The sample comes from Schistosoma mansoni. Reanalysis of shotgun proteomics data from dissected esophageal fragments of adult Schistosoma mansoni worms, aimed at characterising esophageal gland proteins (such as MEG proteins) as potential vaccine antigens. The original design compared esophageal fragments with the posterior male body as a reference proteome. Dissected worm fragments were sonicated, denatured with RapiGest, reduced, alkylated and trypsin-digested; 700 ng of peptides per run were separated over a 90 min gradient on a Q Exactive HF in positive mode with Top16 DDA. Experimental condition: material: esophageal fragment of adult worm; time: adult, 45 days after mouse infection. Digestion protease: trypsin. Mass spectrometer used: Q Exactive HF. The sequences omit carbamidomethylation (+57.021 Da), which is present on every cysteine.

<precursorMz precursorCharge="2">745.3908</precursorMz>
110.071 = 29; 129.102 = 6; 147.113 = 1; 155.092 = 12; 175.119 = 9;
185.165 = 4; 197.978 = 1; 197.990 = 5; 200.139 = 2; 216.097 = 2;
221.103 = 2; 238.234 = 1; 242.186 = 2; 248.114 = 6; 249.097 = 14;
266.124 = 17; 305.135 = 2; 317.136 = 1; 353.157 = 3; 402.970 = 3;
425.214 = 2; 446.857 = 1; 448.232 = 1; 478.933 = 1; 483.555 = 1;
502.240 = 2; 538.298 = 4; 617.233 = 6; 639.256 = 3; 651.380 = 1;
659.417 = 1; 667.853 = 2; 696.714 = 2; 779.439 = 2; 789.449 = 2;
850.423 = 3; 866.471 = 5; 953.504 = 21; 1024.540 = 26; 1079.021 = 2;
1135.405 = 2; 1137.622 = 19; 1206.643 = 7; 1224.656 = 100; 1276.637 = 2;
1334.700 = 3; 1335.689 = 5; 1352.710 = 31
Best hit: HQSLASSQIISYR
Conf.: near certain, 99%
Other possibilities: nothing close
Modified residues: none
Elemental formula: C64H104N20O21
Cleavages seen: 11 of 12
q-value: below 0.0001
Source protein: Clathrin heavy chain (A0A3Q0KQD5)
Position in protein: 146-158
Organism: Schistosoma mansoni
Measured neutral mass: 1488.767 Da
Order not shown by the fragments: S11-Y12
Assigned peaks:
110.071 = 29 "H immonium"; 129.102 = 6 "?"; 147.113 = 1 "?"; 155.092 = 12 "?"; 175.119 = 9 "y1";
185.165 = 4 "?"; 197.978 = 1 "?"; 197.990 = 5 "?"; 200.139 = 2 "?"; 216.097 = 2 "internal-QS";
221.103 = 2 "?"; 238.234 = 1 "?"; 242.186 = 2 "?"; 248.114 = 6 "b2-H2O"; 249.097 = 14 "b2-NH3";
266.124 = 17 "b2"; 305.135 = 2 "?"; 317.136 = 1 "?"; 353.157 = 3 "b3"; 402.970 = 3 "?";
425.214 = 2 "y3"; 446.857 = 1 "?"; 448.232 = 1 "b4-H2O"; 478.933 = 1 "?"; 483.555 = 1 "?";
502.240 = 2 "?"; 538.298 = 4 "y4"; 617.233 = 6 "?"; 639.256 = 3 "?"; 651.380 = 1 "y5";
659.417 = 1 "?"; 667.853 = 2 "y12-H2O++"; 696.714 = 2 "?"; 779.439 = 2 "y6"; 789.449 = 2 "?";
850.423 = 3 "?"; 866.471 = 5 "y7"; 953.504 = 21 "y8"; 1024.540 = 26 "y9"; 1079.021 = 2 "?";
1135.405 = 2 "?"; 1137.622 = 19 "y10"; 1206.643 = 7 "y11-H2O"; 1224.656 = 100 "y11"; 1276.637 = 2 "?";
1334.700 = 3 "y12-H2O"; 1335.689 = 5 "y12-NH3"; 1352.710 = 31 "y12"